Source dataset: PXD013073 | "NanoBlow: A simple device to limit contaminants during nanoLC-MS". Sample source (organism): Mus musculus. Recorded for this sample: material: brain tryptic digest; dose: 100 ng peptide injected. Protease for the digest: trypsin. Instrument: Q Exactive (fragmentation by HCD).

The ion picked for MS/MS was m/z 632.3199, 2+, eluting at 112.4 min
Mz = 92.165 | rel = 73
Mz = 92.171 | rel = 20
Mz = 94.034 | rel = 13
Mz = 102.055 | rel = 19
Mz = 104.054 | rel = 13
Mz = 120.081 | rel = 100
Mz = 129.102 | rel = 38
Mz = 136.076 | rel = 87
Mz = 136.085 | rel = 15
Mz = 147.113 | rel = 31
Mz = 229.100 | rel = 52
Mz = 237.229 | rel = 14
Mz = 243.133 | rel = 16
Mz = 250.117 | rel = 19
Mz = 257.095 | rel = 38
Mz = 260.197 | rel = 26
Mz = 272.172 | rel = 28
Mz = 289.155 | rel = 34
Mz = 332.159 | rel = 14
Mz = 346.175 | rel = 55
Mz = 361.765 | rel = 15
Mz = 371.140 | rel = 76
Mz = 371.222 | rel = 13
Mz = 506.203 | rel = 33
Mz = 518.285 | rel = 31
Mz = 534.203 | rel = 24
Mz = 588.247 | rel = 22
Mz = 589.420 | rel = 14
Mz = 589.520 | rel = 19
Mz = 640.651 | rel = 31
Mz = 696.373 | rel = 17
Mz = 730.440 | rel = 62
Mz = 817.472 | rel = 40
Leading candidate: C[Pyro-carbamidomethyl]LNYVLEELK
Reliability: 0.75
Precursor neutral mass: 1262.625 Da
Fragment ions:
136.076 immonium Y
371.140 b3
730.440 y6
229.100 a2
257.095 b2
129.102 y1-H2O
147.113 y1
518.285 y4
260.197 y2
534.203 b4
102.055 immonium E
243.133 internal-LE